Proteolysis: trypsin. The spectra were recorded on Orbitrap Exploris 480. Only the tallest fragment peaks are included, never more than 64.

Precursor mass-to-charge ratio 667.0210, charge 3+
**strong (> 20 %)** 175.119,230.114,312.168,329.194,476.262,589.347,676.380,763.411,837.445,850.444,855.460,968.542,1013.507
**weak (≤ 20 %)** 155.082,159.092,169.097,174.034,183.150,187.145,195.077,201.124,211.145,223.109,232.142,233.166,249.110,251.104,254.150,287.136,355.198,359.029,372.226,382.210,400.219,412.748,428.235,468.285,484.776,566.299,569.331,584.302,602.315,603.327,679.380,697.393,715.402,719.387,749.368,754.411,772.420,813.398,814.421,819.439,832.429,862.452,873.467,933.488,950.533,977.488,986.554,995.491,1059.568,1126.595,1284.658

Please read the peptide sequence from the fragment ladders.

Converting the precursor at m/z 667.0210 (3+) to neutral mass gives 1998.041 Da.

The y-ion series, read from the C-terminus, with a start of 19.018 (water plus a proton):
y1 175.119: +156.101 = R
y2 232.142: +57.023 = G
y3 329.194: +97.052 = P
y4 476.262: +147.068 = F
y5 589.347: +113.085 = L/I
y6 676.380: +87.033 = S
y7 763.411: +87.031 = S
y8 850.444: +87.033 = S
y9 1013.507: +163.063 = Y
y10 1126.595: +113.088 = L/I
y12 1284.658: +158.063 = a gap (could be A + S, or G + T, in either order)
Remaining mass between the last y ion and MH+: 714.39 = a gap, left open

For the b series, read from the N-terminus and start from a proton (1.007):
b2 230.114: +229.107 = a gap (could be Q + T, in either order)
b3 287.136: +57.022 = G
b4 400.219: +113.083 = L/I
b6 602.315: +202.096 = a gap (could be A + M, or T + T, in either order)
b7 715.402: +113.087 = L/I
b8 772.420: +57.018 = G
b9 873.467: +101.047 = T
b10 986.554: +113.087 = L/I

Reading, N- to C-terminus: [229.107]GL[202.096]LGTLYSSSLFPGR (unresolved stretches are given as masses). L = Leu or Ile.

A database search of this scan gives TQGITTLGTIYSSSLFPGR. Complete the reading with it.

- TQ: calculated 229.106, observed 229.107
- TT: calculated 202.095, observed 202.096
Peptide mass: 1998.042 Da (calculated).

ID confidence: confident
Peak assignments: int. PG 155.082, y1 175.119, int. SL 201.124, int. YS-28 223.109, b2 230.114, y2 232.142, int. YS 251.104, b3 287.136, y3-17 312.168, y3 329.194, a4 372.226, y7^2+ 382.210, b4 400.219, y4 476.262, b6-18 584.302, y5 589.347, b6 602.315, y6 676.380, b7-18 697.393, b7 715.402, b8-18 754.411, y7 763.411, b8 772.420, y8-18 832.429, y8 850.444, b9-18 855.460, b9 873.467, b10-18 968.542, b10 986.554, y9-18 995.491, y9 1013.507, y10 1126.595, y12 1284.658